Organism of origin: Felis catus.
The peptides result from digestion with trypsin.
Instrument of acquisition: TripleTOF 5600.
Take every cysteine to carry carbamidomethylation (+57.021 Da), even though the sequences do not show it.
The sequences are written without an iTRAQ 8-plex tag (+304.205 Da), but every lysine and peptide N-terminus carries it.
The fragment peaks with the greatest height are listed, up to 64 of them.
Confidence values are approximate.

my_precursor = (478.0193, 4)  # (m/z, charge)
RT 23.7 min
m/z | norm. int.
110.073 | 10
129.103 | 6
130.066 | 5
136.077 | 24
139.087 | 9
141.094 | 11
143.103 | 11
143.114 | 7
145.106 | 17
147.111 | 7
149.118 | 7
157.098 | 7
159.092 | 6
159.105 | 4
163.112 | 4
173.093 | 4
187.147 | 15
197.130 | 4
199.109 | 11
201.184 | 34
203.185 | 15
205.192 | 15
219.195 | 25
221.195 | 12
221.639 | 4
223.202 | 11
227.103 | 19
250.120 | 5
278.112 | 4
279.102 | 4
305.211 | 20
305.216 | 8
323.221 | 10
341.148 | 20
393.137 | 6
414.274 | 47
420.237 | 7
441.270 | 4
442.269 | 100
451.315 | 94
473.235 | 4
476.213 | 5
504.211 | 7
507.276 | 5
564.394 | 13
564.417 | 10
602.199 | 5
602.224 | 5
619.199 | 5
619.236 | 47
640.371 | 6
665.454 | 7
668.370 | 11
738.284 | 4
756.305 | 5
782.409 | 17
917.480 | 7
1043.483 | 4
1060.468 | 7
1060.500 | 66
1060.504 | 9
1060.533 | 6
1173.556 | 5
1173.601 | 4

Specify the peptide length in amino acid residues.
Peptide length = 11 residues.

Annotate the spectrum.
110.07 imm(H) | 136.08 imm(Y) | 173.09 int AT | 199.11 int PE-CO | 221.64 b1^2 | 227.10 int PE | 250.12 int NY-CO | 278.11 int NY | 305.21 tag ion | 341.15 int PEN | 414.27 a1 | 442.27 b1 | 451.32 y1 | 473.24 b5^2 | 504.21 int PENY | 564.39 y2 | 619.24 int PENYD | 640.37 a3 | 665.45 y3 | 668.37 b3 | 782.41 b4 | 1043.48 b6-NH3 | 1060.50 b6 | 1173.60 b7

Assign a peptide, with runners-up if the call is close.
HPENYDLATLK
How sure: very strong
Runners-up: nothing close

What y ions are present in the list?
y1, y2 and y3.

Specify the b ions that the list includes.
b1, b3, b4, b5, b6 and b7.